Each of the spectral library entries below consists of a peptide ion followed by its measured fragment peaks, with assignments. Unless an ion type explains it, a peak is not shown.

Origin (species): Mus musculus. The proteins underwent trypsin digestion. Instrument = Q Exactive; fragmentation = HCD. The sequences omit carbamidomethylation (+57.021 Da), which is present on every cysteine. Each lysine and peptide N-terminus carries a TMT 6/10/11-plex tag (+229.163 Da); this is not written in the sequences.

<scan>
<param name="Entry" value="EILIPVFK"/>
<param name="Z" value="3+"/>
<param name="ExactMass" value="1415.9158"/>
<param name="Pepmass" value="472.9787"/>
<mass>585.3798 523.3433 169.1332 359.2120 376.2750 698.4634 230.1698 622.4112 719.4637 197.1281 444.3011 557.3850 120.0807 331.2170 670.4683 360.2359</mass>
<i>100 97 60 44 36 29 25 25 22 17 16 13 12 8 4 4</i>
<annotation>"b3" "y2" "internal PV-28" "b1" "y1" "b4" "whole tag" "y3" "y4" "internal PV" "a2" "a3" "immonium F" "a1" "a4" "y4^2"</annotation>
</scan>
Conf.: 0.99

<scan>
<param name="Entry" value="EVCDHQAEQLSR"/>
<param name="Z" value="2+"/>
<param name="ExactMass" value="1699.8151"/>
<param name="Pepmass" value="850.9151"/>
<mass>968.4895 733.3364 230.1702 359.2129 175.1189 503.2936 499.7311 331.2170 1342.6088 458.2823 842.4018</mass>
<i>100 79 60 48 43 32 30 30 27 24 24</i>
<annotation>"y8" "b4" "whole tag" "b1" "y1" "y4" "b6^2" "a1" "y11" "b2" "p-17^2"</annotation>
</scan>
Conf.: 0.98

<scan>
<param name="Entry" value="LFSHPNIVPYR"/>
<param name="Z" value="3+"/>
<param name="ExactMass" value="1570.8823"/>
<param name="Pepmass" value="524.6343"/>
<mass>110.0714 212.1026 230.1698 577.3535 435.2343 175.1187 343.2535 490.3219 761.4290 418.2074 686.4171 534.3027 136.0755 120.0807 647.3862 325.1864 858.4814 714.4125 559.3433 549.3591 184.1078 315.2586 463.2574 228.1339 233.1280 158.0921 261.1229 321.1551 200.1391 462.3273 696.4016 112.0871 357.7096 744.4023 517.2750</mass>
<i>100 38 36 31 29 27 25 23 20 18 14 14 14 14 13 13 12 10 10 10 9 9 8 6 6 6 5 4 4 4 3 3 3 3 2</i>
<annotation>"immonium H" "internal PN" "whole tag" "b3" "y3" "y1" "b1" "b2" "y6" "y3-17" "a4" "y4" "immonium Y" "immonium F" "y5" "internal PNI" "y7" "b4" "b3-18" "a3" "internal PN-28" "a1" "b6^2" "internal NI" "internal PY-28" "y1-17" "internal PY" "y2-17" "internal NI-28" "a2" "b4-18" "immonium R-17" "b4^2" "y6-17" "y4-17"</annotation>
</scan>
Conf.: 0.99

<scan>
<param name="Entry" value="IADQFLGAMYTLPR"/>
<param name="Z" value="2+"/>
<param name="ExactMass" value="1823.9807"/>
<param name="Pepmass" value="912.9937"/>
<mass>230.1698 529.3174 1296.6753 343.2536 315.2588 255.1447 1482.7388 272.1712 804.4437 657.3758 1045.5862 136.0754 120.0808 175.1187 414.2905 908.4644 974.5499 1168.6165 1176.6261 1411.7014 1021.5478 917.5270 1279.6487 104.0531 385.2555 776.4489 112.0870 486.3022 158.0921 1278.6637 101.0712 629.3810 368.2283 780.4058 315.1292 903.9902</mass>
<i>100 47 32 32 30 25 22 20 20 19 17 16 15 15 13 13 11 10 10 10 10 9 7 7 6 6 5 5 4 4 4 4 4 3 3 3</i>
<annotation>"whole tag" "b3" "y11" "b1" "a1" "y2-17" "y13" "y2" "b5" "b4" "b8" "immonium Y" "immonium F" "y1" "b2" "y8" "b7" "y10" "b9" "y12" "y9" "b6" "y11-17" "immonium M" "y3" "a5" "immonium R-17" "y4" "y1-17" "y11-18" "immonium Q" "a4" "y3-17" "y6" "internal ADQ" "p-18^2"</annotation>
</scan>
Conf.: 0.99

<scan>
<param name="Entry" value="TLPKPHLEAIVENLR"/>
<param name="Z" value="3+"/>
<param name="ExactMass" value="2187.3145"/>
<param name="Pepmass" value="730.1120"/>
<mass>230.1698 110.0714 175.1187 1290.7142 331.2173 449.8092 566.8646 444.3015 873.0153 943.5194 723.4466 1056.6041 687.9276 814.4767 402.2470 779.9879 303.2224</mass>
<i>100 51 34 31 26 21 20 19 19 17 17 14 13 11 10 9 8</i>
<annotation>"whole tag" "immonium H" "y1" "y11" "b1" "b4^2" "b6^2" "b2" "y13^2" "y8" "b9^2" "y9" "b8^2" "y7" "y3" "b10^2" "a1"</annotation>
</scan>
Conf.: 0.99